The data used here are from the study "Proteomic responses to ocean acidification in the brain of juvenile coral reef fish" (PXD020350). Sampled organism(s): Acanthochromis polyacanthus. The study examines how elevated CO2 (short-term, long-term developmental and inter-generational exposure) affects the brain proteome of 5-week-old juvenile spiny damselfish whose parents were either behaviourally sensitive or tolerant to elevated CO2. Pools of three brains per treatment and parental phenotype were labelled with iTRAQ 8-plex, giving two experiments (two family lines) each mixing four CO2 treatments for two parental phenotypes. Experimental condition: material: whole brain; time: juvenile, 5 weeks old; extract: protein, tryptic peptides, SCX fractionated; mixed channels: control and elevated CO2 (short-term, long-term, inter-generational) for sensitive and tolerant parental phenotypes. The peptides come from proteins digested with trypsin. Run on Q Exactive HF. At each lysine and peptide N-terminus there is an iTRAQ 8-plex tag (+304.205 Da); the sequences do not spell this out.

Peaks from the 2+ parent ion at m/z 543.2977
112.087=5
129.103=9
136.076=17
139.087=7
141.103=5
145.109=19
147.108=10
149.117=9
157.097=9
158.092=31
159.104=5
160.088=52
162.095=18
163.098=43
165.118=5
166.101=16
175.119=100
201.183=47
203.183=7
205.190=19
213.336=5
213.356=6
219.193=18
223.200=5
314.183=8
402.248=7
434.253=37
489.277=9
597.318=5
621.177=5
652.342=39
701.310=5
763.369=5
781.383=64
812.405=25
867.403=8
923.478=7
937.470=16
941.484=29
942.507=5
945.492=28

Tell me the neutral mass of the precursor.
1084.581 Da, obtained as 2 × (m/z − 1.00728).

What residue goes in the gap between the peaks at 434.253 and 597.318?
Observed difference: 163.065. Matching residue: tyrosine (Y). Residue mass: 163.063.

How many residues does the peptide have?
Its length is 7 residues.

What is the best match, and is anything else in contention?
EYSAGVR
Confidence: firm, 99%

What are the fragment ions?
imm(R-NH3) at 112.087 | imm(Y) at 136.076 | y1-NH3 at 158.092 | y1 at 175.119 | y3-NH3 at 314.183 | y4 at 402.248 | b1 at 434.253 | y5 at 489.277 | b2 at 597.318 | y6 at 652.342 | b5 at 812.405

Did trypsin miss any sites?
No missed cleavages.

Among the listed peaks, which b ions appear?
b1, b2 and b5.